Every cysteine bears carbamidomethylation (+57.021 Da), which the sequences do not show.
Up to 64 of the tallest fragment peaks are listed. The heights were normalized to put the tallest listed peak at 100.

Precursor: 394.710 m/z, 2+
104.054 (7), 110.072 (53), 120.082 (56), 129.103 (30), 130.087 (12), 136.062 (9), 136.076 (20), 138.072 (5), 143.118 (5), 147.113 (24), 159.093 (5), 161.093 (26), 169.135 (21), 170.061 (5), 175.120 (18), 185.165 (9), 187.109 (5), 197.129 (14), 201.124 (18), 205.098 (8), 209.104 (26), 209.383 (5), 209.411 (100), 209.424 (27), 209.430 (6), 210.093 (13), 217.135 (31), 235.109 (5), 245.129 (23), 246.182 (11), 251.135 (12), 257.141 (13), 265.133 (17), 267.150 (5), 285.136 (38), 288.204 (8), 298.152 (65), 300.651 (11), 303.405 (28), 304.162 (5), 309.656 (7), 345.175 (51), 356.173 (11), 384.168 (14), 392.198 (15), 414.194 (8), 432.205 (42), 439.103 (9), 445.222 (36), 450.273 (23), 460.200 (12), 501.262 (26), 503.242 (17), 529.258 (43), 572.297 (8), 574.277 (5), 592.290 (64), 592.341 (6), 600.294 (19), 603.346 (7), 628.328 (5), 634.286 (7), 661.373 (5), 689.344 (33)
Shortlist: {"VPFFHAA": "98%"}
Mods: none; Chemical formula: C40H53N9O8; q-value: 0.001; Protein: ATP-dependent zinc metalloprotease YME1L (YME1L, F3YDF1); Protein positions: 363-369; Neutral mass: 787.405 Da; Peptide ends: one end was not made by the enzyme
Assignments: 298.152: y3, 592.290: y5, 120.082: F immonium, 110.072: H immonium, 345.175: y6 2+, 529.258: int PFFH, 432.205: int FFH, 445.222: y4, 689.344: y6, 161.093: y2, 169.135: a2, 600.294: int PFFHA, 503.242: int FFHA, 392.198: int PFF, 197.129: b2, 356.173: int FHA, 628.328: b5

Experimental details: Organism of origin: Drosophila melanogaster. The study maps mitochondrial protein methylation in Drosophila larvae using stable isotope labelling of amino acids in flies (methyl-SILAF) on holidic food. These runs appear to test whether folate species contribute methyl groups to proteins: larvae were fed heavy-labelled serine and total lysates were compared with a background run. For digestion, trypsin was used. The fragments were produced by HCD.